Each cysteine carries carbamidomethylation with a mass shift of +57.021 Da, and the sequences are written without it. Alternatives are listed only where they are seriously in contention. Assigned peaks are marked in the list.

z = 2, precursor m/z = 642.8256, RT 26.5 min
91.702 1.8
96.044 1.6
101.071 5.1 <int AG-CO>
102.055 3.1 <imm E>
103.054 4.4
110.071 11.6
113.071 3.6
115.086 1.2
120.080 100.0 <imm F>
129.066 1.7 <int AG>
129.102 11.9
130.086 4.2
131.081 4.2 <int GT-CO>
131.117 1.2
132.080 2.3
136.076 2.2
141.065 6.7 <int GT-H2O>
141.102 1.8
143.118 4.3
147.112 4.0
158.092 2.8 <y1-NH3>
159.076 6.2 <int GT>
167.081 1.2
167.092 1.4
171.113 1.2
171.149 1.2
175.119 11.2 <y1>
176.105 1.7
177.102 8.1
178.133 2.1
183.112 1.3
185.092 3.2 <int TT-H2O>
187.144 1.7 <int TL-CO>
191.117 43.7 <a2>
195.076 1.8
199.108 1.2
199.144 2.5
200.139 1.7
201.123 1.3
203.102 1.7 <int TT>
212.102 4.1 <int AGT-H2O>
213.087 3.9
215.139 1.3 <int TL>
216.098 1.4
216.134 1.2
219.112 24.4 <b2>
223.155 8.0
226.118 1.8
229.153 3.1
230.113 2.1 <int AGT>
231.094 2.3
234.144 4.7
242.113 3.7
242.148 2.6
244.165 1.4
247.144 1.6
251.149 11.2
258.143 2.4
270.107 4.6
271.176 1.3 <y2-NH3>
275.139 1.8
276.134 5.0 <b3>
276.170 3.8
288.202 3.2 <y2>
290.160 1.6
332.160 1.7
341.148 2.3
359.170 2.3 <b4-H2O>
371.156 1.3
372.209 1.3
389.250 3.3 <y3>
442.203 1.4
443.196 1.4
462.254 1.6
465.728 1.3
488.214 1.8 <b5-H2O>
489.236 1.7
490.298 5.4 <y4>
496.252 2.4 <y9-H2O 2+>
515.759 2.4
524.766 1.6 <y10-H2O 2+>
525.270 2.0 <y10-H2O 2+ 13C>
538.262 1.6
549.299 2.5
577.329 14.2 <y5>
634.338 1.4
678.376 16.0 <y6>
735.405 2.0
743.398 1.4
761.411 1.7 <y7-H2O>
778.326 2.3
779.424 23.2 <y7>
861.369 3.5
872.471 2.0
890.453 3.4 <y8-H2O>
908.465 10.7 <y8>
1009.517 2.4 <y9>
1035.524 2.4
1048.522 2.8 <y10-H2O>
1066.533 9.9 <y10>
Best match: FAGTETTSTTLR
Confidence in the match: 0.99
Alternatives: none
Elemental formula: C54H89N15O21
Precursor error: +0.7 ppm
Explained intensity: 65%
Backbone bonds with an ion: 10 of 11
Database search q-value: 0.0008
Precursor neutral mass: 1283.637 Da
Peptide ends: one end was not made by the enzyme
Order taken from the database: F1-A2

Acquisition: Digestion was done with trypsin. MS2 fragmentation method: HCD.